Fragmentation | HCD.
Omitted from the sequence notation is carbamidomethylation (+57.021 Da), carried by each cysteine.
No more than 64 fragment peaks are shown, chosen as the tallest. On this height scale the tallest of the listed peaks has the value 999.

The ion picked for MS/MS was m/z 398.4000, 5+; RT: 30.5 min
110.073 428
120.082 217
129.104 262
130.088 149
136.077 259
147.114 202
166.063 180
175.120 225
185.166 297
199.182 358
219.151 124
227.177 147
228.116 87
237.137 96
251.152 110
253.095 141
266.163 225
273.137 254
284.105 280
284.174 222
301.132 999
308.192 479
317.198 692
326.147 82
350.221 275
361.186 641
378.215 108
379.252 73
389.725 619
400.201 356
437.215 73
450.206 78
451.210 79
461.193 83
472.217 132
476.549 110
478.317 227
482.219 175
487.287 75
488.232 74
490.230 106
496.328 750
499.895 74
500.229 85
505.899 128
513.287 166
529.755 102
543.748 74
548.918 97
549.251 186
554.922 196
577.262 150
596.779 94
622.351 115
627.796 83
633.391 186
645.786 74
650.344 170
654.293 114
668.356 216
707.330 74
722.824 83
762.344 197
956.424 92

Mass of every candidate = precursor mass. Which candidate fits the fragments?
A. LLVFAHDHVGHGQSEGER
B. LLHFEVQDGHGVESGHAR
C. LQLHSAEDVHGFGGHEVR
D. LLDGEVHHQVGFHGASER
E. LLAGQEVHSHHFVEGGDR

Option A. Matched b and y ion counts: 14 for A, 2 for B, 1 for C, 2 for D and 2 for E.

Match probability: 90%
Peak identities:
mz,ion
175.12,y1 +R
361.19,y3 +GE
490.23,y4 +E
577.26,y5 +S
762.34,y7 +GQ
450.21,y8 2+ +H
956.42,y9 +G
596.78,y11 2+ +HV
654.29,y12 2+ +D
722.82,y13 2+ +H
482.22,y13 3+
505.90,y14 3+ +A
554.92,y15 3+ +F
227.18,b2 +LL
472.22,y4-H2O
645.79,y12-NH3 2+
199.18,a2
461.19,AHDH internal
110.07,immonium H
120.08,immonium F